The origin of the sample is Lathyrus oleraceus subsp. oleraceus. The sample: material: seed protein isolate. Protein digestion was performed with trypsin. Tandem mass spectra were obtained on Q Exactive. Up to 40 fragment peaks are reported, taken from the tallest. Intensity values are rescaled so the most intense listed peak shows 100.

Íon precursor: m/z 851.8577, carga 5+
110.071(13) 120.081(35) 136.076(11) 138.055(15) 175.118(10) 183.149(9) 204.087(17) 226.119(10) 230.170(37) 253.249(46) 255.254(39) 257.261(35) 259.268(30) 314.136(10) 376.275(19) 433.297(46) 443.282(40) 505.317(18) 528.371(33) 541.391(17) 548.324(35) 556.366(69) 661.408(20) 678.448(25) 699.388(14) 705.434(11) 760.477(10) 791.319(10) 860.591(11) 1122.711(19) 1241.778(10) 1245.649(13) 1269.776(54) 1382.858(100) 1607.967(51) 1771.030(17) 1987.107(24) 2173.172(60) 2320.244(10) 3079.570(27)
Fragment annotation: 175.118 is y1 +R; 3079.570 is y21; 443.282 is b3 +(+229.16)-VGG; 556.366 is b4 +I; 528.371 is a4; 120.081 is immonium F; 136.076 is immonium Y; 230.170 is whole tag
Likeliest peptide: (+229.16)-VGGIPPPESLPSFEEIK(+229.16)EIVGFNDYYK(+229.16)EEER
Reliability: tentative, 60%
Neutral mass: 4254.252 Da